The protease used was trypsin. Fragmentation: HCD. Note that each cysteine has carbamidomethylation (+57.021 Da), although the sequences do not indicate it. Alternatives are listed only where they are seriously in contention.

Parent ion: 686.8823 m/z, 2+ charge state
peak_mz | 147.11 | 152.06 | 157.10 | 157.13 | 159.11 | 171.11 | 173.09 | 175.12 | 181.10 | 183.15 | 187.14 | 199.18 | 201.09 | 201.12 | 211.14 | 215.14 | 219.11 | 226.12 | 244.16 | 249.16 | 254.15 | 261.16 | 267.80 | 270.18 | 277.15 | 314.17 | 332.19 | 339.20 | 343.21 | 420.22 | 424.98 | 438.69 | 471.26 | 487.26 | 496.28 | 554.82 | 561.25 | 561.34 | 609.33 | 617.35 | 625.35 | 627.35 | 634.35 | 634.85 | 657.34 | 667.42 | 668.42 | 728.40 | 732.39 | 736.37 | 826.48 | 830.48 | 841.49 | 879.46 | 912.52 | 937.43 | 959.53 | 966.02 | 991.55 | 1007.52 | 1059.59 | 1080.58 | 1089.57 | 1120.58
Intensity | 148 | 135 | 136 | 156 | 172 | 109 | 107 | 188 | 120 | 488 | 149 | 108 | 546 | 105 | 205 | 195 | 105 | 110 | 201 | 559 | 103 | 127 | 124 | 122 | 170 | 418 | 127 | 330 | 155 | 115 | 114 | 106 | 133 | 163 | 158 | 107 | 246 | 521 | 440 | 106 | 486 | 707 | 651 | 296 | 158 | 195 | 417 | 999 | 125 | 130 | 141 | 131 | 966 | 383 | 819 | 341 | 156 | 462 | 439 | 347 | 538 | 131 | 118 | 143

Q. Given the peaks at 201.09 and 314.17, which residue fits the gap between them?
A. Subtraction gives 113.08, which matches the residue mass of leucine or isoleucine (L/I) (113.08).

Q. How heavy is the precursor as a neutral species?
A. From (m/z − 1.00728) × 2 we get 1371.750 Da.

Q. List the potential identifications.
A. AQ[Deamidated]LFALTGVQPAR (secure, 99%)

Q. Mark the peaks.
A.
728.40: y7+
841.49: y8+
912.52: y9+
627.35: y6+
201.09: b2+
1059.59: y10+
314.17: b3+
175.12: y1+
343.21: y3+
471.26: y4+
332.19: int(LFA)
173.09: a2+

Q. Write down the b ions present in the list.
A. b2 and b3.

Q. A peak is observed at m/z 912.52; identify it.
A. m/z 912.52, ion y9+, the last 9 residues (ALTGVQPAR), charge 1+.

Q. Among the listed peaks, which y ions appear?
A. y1, y3, y4, y6, y7, y8, y9 and y10.

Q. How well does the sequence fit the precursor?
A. Error -0.7 ppm vs. calculated m/z 686.8828.